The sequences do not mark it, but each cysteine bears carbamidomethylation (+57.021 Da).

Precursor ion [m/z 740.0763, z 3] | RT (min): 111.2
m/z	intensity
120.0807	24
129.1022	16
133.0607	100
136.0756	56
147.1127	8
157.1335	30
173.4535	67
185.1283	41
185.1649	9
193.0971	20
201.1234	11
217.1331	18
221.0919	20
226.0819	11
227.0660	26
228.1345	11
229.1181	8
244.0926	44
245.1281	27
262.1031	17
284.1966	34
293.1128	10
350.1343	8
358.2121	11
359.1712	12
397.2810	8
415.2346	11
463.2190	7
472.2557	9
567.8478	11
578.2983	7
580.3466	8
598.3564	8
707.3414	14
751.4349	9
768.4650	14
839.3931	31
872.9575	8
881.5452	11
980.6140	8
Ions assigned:
ion	m/z
y_1	133.0607
y_2	262.1031
y_7	839.3931
b_2	185.1283
b_3	284.1966
b_4	397.2810
b_6	598.3564
b_8	768.4650
b_9	881.5452
b_10	980.6140
y_2-H2O	244.0926
b_6-H2O	580.3466
b_8-NH3	751.4349
a_2	157.1335
GY-CO internal	193.0971
SI internal	201.1234
PF-CO internal	217.1331
GY internal	221.0919
LN internal	228.1345
PF internal	245.1281
YE internal	293.1128
GYE internal	350.1343
PFI internal	358.2121
NPF internal	359.1712
PFIG internal	415.2346
IGYE internal	463.2190
LNPF internal	472.2557
PFIGY internal	578.2983
PFIGYE internal	707.3414
immonium F	120.0807
immonium Y	136.0756
Best hit: ALVLNSIGLVTALNPFIGYEN
ID confidence: 0.99
Mods: none
Chemical formula: C103H164N24O30
Calculated monoisotopic mass: 2217.2045 Da
Mass error: +1.1 ppm
Matched intensity: 80%
Backbone bonds with an ion: 10 of 20
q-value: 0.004
Precursor neutral mass: 2217.207 Da
Cleavage: one end was not made by the enzyme
Residues whose order the peaks leave open: A1-L2, N5-S6, I7-G8, T11-N14, P15-Y19

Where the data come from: The study's record names Sulfurospirillum multivorans and Sulfurospirillum cavolei NBRC 109482. Conditions of this sample: material: cells; extract: crude extract, short SDS gel cleanup. The enzyme used for digestion was trypsin. Precursors were fragmented using HCD; instrument: Orbitrap Fusion.